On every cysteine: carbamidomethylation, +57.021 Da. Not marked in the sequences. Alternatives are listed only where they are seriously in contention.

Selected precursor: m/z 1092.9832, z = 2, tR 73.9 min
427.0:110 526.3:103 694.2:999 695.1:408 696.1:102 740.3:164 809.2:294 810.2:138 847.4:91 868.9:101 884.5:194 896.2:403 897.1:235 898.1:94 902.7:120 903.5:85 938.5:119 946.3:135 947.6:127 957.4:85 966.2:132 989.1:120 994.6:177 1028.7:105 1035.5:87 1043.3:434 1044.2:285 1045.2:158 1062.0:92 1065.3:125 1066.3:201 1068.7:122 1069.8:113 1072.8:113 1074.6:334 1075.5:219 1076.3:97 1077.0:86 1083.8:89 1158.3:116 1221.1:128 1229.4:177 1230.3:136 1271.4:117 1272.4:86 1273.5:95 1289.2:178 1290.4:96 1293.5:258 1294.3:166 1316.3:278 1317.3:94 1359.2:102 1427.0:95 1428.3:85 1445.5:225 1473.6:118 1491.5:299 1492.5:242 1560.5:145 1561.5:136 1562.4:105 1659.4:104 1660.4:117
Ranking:
- TPEVVVDESWFSDPDFCR (0.99)
Calculated mass: 2183.9470 Da; Share of listed intensity explained: 53%; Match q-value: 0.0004; Precursor neutral mass: 2183.952 Da
Assigned peaks: {"427.0": "b4", "526.3": "b5", "694.2": "y5", "695.1": "y5 iso1", "740.3": "b7", "809.2": "y6", "810.2": "y6 iso1", "896.2": "y7", "897.1": "y7 iso1", "1043.3": "y8", "1044.2": "y8 iso1", "1083.8": "prec-H2O++", "1229.4": "y9", "1230.3": "y9 iso1", "1316.3": "y10", "1317.3": "y10 iso1", "1445.5": "y11", "1473.6": "b13-H2O", "1491.5": "b13", "1492.5": "b13 iso1", "1560.5": "y12", "1561.5": "y12 iso1", "1659.4": "y13", "1660.4": "y13 iso1"}

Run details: The digest was prepared with trypsin. Acquired with CID fragmentation. The fragment scans are low resolution (about ±0.5 m/z).